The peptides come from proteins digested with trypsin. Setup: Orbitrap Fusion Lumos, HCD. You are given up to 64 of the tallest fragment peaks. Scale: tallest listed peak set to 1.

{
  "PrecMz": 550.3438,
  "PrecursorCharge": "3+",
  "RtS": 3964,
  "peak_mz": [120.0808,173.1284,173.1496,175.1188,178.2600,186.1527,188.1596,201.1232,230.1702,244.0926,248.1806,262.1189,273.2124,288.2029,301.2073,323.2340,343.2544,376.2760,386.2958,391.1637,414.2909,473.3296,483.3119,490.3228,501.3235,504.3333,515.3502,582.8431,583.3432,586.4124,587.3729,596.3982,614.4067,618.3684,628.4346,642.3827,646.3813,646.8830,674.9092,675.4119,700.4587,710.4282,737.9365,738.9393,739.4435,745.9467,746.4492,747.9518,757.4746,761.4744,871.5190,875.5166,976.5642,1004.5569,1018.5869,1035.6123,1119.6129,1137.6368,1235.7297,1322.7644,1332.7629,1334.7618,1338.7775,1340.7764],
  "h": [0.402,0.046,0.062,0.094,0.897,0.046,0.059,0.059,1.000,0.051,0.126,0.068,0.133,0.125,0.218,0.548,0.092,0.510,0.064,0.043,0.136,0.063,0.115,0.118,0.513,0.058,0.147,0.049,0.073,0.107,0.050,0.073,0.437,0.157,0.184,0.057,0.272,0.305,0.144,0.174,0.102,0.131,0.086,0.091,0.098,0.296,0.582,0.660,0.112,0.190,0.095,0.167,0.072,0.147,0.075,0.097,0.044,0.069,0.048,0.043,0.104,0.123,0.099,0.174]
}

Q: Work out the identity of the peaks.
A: 376.2760: y1 +K[TMT6plex], 323.2340: y3(2+) +LR, 1035.6123: y6 +FNE, 1235.7297: y8 +SI, 618.3684: y8(2+), 674.9092: y9(2+) +L, 301.2073: b1 +[TMT6plex]-A, 414.2909: b2 +L, 501.3235: b3 +S, 614.4067: b4 +I, 761.4744: b5 +F, 875.5166: b6 +N, 1004.5569: b7 +E, 515.3502: y2-17, 628.4346: y3-17, 757.4746: y4-17, 871.5190: y5-17, 1018.5869: y6-17, 483.3119: b3-18, 596.3982: b4-18, 273.2124: a1, 386.2958: a2, 473.3296: a3, 586.4124: a4, 976.5642: a7, 173.1284: int(LS-28), 201.1232: int(LS), 244.0926: int(NE), 262.1189: int(FN), 391.1637: int(FNE), 120.0808: imm F, 230.1702: cleaved tag, 675.4119: y9(2+) 13C

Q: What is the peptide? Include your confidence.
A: [TMT6plex]-ALSIFNELRK[TMT6plex] (secure)

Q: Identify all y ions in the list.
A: y1, y3, y6, y8 and y9.

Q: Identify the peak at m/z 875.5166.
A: Ion b6 is the peak at m/z 875.5166: the first 6 residues (ALSIFN), charge 1+.